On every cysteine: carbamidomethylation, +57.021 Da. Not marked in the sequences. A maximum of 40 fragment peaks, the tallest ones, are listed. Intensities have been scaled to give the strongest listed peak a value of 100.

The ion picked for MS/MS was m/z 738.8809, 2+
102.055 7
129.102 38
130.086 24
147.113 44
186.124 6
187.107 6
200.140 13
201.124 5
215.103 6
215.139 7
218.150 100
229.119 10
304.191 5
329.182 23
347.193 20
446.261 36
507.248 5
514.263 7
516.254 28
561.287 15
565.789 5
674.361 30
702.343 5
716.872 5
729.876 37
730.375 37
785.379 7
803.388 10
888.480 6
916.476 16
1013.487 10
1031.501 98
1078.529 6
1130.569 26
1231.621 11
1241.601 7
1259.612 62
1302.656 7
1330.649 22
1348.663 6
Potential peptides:
1. ELRDSTTIDVEAK | near certain, 99%
Modifications: none; Theoretical neutral mass: 1475.7468 Da; Mass error: +0.3 ppm; Bonds covered: 9 of 12; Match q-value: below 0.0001; From protein: Sec-independent protein translocase protein TatA (tatA, Q0K698); Measured neutral mass: 1475.747 Da; Residues whose order the peaks leave open: E1-R3, S5-T6
Matched peaks: {"102.06": "a1", "129.10": "y1-H2O", "130.09": "y1-NH3", "147.11": "y1", "187.11": "DV-CO internal", "200.14": "y2-H2O", "201.12": "y2-NH3", "215.10": "DV internal", "215.14": "a2", "218.15": "y2", "229.12": "ID internal", "329.18": "y3-H2O", "347.19": "y3", "446.26": "y4", "507.25": "b9-H2O^2+", "514.26": "b4", "516.25": "b9^2+", "561.29": "y5", "565.79": "b10^2+", "702.34": "b6", "729.88": "p-H2O^2+", "730.38": "p-H2O^2+ isotope", "785.38": "b7-H2O", "803.39": "b7", "888.48": "a8", "916.48": "b8", "1013.49": "b9-H2O", "1031.50": "b9", "1078.53": "y10", "1130.57": "b10", "1231.62": "a11", "1241.60": "b11-H2O", "1259.61": "b11", "1302.66": "a12", "1330.65": "b12"}

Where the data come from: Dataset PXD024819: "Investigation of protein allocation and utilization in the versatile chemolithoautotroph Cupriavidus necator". Sample from Cupriavidus necator H16. The sample: strain: H16 (DSM 428); genome: GCA_000009285.2; material: whole cells; setting: chemostat steady state; medium: minimal medium, ammonium limitation (fructose carbon source); dilution rate: 0.20 per hour. The sample was digested using trypsin. Instrument: Q Exactive HF; fragmentation: HCD.